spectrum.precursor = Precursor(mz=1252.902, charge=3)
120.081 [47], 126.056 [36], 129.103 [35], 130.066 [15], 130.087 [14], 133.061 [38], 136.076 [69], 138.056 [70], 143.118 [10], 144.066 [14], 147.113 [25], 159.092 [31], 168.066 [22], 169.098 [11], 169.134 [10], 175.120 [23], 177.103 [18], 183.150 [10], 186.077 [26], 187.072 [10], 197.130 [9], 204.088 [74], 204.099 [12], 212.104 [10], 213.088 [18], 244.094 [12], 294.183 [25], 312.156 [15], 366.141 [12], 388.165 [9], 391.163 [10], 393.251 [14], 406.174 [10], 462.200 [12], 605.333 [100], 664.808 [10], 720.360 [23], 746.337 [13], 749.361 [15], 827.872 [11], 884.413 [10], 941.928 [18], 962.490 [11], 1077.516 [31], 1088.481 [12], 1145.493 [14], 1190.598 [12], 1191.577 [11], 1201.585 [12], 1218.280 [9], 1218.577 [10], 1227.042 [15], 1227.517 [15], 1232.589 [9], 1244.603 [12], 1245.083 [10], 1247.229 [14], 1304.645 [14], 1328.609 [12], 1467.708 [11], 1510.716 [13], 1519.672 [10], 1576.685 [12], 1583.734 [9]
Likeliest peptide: GFNSLLGSHYDHYYLDYEDYNIDEIDPDVFK, 0.99
Elemental formula: C173H234N38O57
Cleavages seen: 16 of 30
Neutral mass: 3755.684 Da
Residues whose order the peaks leave open: G1-S4, L5-H12, Y17-D19, E24-I25, P27-D28
Peaks accounted for:
120.08: F immonium
129.10: y1-H2O
130.09: y1-NH3
136.08: Y immonium
147.11: y1
177.10: a2
197.13: y3++
213.09: int. DP
294.18: y2
312.16: int. PDV
388.17: b4-H2O
393.25: y3
406.17: b4
605.33: y5
664.81: b12++
720.36: y6
746.34: b13++
827.87: b14++
884.41: b15++
941.93: b16++
962.49: y8
1077.52: y9
1145.49: b19++
1190.60: y10
1247.23: p-NH3+++
1304.65: y11
1328.61: b12
1467.71: y12
1576.69: b26++

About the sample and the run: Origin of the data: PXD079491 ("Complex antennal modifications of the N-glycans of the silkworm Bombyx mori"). The sample material stems from Bombyx mori. The sample: extract: HILIC glycopeptide enrichment, trypsin in-solution digest. The digest was prepared with trypsin. Precursors were fragmented using HCD; instrument: Q Exactive HF.